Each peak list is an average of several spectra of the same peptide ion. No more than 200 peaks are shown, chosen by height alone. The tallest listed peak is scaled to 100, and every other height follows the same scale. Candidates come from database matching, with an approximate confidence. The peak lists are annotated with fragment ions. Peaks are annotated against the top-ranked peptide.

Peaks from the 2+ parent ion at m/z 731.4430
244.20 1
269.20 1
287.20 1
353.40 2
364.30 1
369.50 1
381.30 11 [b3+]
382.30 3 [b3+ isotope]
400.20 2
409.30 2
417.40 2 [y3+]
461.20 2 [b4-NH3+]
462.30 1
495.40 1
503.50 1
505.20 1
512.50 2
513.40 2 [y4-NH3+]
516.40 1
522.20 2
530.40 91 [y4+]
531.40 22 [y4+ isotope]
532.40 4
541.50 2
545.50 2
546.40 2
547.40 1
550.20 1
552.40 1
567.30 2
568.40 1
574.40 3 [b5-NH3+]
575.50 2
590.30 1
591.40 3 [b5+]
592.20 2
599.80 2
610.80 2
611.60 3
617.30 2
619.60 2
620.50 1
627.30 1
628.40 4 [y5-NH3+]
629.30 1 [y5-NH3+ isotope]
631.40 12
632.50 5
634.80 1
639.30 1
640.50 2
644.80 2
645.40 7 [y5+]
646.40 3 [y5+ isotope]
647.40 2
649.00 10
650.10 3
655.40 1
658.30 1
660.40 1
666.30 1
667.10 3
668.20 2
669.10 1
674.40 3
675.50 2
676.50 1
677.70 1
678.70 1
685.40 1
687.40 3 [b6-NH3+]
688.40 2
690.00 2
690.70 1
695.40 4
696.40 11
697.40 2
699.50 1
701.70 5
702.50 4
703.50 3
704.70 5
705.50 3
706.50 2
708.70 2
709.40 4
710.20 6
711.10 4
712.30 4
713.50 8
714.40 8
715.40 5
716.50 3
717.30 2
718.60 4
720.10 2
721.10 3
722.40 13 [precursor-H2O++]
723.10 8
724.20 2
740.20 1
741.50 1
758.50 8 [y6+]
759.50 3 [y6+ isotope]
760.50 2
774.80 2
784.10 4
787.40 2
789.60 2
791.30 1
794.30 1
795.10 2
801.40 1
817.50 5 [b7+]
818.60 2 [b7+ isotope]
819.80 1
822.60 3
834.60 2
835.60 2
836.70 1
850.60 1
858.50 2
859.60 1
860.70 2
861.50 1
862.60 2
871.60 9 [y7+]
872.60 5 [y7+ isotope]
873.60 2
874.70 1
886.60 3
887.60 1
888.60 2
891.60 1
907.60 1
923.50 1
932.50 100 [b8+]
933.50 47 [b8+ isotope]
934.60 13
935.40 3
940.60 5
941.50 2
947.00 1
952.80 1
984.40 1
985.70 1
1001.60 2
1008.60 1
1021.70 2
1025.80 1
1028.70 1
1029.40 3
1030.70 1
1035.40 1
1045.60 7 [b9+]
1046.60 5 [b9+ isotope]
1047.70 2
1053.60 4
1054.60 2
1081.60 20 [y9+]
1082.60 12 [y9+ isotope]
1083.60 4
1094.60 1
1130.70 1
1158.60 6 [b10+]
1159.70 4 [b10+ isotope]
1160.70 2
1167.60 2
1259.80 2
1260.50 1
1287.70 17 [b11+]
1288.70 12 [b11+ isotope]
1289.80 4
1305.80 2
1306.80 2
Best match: Q[Gln->pyro-Glu]LRPILLDLLER [99%]
Modified residues: cyclisation to pyroglutamate on Q1
Formula: C67H116N18O18
Explained intensity: 56%
Residues the ladder does not order: Q1-R3, P4-I5

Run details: Sample origin: Rattus norvegicus. The method of fragmentation was CID. Fragment masses are of low resolution, good to about 0.5 m/z.